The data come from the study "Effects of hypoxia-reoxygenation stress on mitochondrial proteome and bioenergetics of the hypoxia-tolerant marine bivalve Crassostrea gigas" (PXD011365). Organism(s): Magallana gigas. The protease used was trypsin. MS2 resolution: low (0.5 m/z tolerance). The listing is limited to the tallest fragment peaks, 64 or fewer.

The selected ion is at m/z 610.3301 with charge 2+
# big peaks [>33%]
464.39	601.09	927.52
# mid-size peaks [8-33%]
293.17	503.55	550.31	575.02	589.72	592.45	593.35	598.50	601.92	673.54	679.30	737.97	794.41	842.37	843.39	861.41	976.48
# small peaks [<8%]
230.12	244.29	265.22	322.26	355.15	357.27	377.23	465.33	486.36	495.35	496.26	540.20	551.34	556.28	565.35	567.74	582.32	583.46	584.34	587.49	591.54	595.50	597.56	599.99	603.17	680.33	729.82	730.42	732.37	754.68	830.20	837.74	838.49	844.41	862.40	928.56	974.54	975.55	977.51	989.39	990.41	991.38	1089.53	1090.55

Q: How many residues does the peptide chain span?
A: 10 residues long.

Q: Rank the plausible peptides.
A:
1. NDFLELEIVK: secure, 99%

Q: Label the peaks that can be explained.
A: b2 at 230.12, b3 at 377.23, y5-NH3 at 584.34, y6 at 730.42, b6 at 732.37, b7 at 861.41, b7 isotope at 862.40, b8 at 974.54, b8 isotope at 975.55

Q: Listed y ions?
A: y6.

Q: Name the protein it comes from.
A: C1q domain-containing protein (A0A8W8J6K4), residues 50 to 59.

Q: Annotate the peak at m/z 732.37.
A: Ion b6 is the peak at m/z 732.37: the first 6 residues (NDFLEL), charge 1+.